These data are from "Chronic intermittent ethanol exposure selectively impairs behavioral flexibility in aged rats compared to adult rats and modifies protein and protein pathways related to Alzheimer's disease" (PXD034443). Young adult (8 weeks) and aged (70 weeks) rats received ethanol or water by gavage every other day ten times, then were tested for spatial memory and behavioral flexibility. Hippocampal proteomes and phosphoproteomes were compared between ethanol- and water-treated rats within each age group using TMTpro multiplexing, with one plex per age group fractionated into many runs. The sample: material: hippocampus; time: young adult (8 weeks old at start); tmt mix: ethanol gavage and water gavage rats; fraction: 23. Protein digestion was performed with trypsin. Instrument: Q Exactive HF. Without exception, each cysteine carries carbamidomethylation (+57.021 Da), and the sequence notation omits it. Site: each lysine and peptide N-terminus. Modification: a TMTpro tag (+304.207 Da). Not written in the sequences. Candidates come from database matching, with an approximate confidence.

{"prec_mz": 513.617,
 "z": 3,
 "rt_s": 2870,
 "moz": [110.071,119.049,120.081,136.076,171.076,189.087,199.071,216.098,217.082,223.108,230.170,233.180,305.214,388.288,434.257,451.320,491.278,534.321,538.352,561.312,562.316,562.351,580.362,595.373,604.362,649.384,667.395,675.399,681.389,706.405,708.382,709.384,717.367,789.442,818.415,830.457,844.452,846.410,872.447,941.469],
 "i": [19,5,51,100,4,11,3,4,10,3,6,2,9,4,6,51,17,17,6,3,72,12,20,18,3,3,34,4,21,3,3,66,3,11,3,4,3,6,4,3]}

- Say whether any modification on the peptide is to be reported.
  Negative.

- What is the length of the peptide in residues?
  A total of 8 residues.

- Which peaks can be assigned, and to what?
  immonium F 120.081; immonium Y 136.076; SE-CO internal 189.087; SE-H2O internal 199.071; SE internal 217.082; tag ion 305.214; b1 434.257; y1 451.320; b2 491.278; a3 534.321; b3 562.316; y2-H2O 562.351; y2 580.362; y3-H2O 649.384; y3 667.395; a4 681.389; b4 709.384; y4 830.457; a5 844.452; b5 872.447; b6-H2O 941.469

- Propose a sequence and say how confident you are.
  EGAFYSEK 99%